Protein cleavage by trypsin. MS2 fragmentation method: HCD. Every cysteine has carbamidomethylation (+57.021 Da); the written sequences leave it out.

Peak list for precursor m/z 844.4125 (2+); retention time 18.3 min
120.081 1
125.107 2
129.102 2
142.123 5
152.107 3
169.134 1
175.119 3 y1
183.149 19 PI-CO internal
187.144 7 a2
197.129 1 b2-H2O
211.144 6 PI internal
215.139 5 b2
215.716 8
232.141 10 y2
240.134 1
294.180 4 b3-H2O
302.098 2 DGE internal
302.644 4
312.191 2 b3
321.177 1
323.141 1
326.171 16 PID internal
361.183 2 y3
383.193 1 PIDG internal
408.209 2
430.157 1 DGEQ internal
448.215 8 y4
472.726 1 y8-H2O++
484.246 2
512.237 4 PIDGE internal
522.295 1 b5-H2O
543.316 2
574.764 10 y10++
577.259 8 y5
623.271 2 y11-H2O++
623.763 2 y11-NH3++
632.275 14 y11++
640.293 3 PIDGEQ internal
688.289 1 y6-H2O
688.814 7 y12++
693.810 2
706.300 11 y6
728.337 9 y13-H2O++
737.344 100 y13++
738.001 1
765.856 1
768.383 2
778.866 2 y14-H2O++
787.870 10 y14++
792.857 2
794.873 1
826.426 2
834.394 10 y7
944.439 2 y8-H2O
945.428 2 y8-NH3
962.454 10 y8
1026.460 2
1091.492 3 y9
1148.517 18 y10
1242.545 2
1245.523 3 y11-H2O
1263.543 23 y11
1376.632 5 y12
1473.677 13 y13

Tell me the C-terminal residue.
R, that is, arginine.

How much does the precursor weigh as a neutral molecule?
It comes to 1686.810 Da, via (m/z − 1.00728) × 2.

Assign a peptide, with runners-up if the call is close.
LTPIDGEQKEESEGR 99%

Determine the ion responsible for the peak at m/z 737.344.
The signal at m/z 737.344 is annotated y13++: the last 13 residues (PIDGEQKEESEGR), charge 2+.